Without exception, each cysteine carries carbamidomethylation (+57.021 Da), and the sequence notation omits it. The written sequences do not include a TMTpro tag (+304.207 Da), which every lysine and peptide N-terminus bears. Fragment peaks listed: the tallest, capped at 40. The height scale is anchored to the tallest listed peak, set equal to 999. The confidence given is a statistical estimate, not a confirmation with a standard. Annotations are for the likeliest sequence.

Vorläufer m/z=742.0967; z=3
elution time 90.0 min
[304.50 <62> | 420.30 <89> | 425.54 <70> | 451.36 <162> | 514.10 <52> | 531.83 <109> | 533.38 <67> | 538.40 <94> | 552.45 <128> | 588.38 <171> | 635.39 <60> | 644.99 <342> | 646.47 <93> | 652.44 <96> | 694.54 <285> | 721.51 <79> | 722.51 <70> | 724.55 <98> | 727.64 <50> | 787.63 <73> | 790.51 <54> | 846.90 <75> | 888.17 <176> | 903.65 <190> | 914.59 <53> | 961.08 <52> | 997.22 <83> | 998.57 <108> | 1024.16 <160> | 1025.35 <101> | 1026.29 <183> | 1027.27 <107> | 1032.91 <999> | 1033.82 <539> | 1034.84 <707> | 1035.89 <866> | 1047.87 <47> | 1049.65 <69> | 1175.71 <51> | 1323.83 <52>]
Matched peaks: 304.50 = y2^2, 425.54 = y4^2, 1049.65 = y6, 451.36 = y9^3, 846.90 = y12^2, 420.30 = b1, 533.38 = b2, 646.47 = b3, 531.83 = b7^2, 1175.71 = b8, 588.38 = b8^2
Suggested sequence: DIINNTSLAELEKR
Chance of being right: 99%
Alternative assignments: n/a
Molecular formula: C84[13C]14H168N22[15N]4O31
Calculated mass: 2223.2720 Da
Cleavages seen: 8 of 13
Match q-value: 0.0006
Protein match: Poly(A)-specific ribonuclease PARN (PARN, O95453)
Precursor neutral mass: 2223.268 Da
Residues whose order the peaks leave open: T6-S7, A9-E10, L11-E12, K13-R14

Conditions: The sample was taken from Homo sapiens. HEK293T lysate mixed with EGTA, CaCl2, MgCl2 or both, heated 42-62 °C, soluble fraction collected; reduced, alkylated, SP3 cleanup, LysC/trypsin digestion, TMTpro labelling, fractionation; Orbitrap Eclipse LC-MS/MS. Sample conditions: strain: HEK293T; material: cell lysate, soluble fraction after heating; treatment: thermal gradient 42-62 °C (PISA); fraction: 3. The digestion used trypsin. Instrument and fragmentation method: Orbitrap Eclipse, CID. Fragments were measured at unit resolution, so match them within 0.5 m/z.